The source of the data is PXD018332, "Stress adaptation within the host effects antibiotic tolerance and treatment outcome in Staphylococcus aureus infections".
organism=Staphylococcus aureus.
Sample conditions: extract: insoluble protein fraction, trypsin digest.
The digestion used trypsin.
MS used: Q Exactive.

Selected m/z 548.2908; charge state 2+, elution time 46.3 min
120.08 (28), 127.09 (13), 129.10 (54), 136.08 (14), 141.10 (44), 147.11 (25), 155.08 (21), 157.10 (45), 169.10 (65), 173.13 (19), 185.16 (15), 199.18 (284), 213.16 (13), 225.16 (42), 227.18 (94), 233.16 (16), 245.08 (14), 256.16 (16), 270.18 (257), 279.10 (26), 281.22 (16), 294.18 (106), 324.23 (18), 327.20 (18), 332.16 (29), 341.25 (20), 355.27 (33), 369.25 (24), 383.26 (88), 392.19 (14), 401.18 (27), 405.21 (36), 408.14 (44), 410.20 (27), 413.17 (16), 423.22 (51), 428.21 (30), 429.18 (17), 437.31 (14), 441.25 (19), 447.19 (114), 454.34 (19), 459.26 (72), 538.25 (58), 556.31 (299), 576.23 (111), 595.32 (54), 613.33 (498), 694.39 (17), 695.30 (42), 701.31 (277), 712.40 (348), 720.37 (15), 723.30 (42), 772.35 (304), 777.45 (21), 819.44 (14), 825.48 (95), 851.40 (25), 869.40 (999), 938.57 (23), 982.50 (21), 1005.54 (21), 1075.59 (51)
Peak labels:
- y1, 147.11
- y2, 294.18
- y3, 423.22
- y4, 538.25
- y5, 701.31
- y6, 772.35
- y7, 869.40
- y8, 982.50
- b2, 227.18
- b3, 324.23
- y1-H2O, 129.10
- y3-H2O, 405.21
- y7-H2O, 851.40
- a2, 199.18
- int. PA-CO, 141.10
- int. PA, 169.10
- int. DE, 245.08
- int. YD, 279.10
- int. PAY, 332.16
- int. YDE, 408.14
- int. PAYD, 447.19
- int. PAYDE, 576.23
- int. PAYDEF, 723.30
- F immonium, 120.08
- Y immonium, 136.08
Shortlist:
1) IIPAYDEFK	0.99
Elemental formula: C53H78N10O15
Calculated monoisotopic mass: 1094.5648 Da
Error: +2.0 ppm
Intensity explained: 54%
Source protein: Extracellular matrix protein-binding protein emp (emp, Q99VJ2)
Stretches of unproven order: none
Probably co-isolated: GVLLVGPPGTGK, charge 2, m/z 547.83; its peaks: b2 157.10, b3 270.18, b4 383.26, y5 459.26, y6 556.31, y7 613.33, y8 712.40, y9 825.48, y10 938.57